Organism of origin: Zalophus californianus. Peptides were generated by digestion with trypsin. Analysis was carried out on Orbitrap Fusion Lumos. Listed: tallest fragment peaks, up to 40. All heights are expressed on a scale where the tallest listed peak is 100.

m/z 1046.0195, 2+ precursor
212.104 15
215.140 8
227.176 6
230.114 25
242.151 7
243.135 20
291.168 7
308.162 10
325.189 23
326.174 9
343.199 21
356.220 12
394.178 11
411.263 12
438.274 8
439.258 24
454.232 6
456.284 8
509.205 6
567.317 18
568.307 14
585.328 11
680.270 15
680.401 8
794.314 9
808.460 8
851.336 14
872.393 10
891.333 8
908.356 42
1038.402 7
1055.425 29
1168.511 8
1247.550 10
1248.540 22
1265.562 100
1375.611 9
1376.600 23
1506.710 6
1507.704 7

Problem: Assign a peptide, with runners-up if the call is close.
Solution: QTLLELQPLFGGNGNDCSGK
Reliability: 99%

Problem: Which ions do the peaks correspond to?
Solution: y3 +SGK at 291.168, y4 +C at 394.178, y5 +D at 509.205, y7 +GN at 680.270, y8 +N at 794.314, y9 +G at 851.336, y10 +G at 908.356, y11 +F at 1055.425, y12 +L at 1168.511, y13 +P at 1265.562, y15 +LQ at 1506.710, b2 +QT at 230.114, b3 +L at 343.199, b4 +L at 456.284, b5 +E at 585.328, y10-17 at 891.333, y11-17 at 1038.402, y13-18 at 1247.550, y13-17 at 1248.540, y14-18 at 1375.611, y14-17 at 1376.600, b2-18 at 212.104, b3-18 at 325.189, b3-17 at 326.174, b4-18 at 438.274, b4-17 at 439.258, b5-18 at 567.317, b5-17 at 568.307, b6-18 at 680.401, b7-18 at 808.460, int TL at 215.140, int LL at 227.176, int LQ at 242.151, int LE at 243.135, int LLE at 356.220, y15+i at 1507.704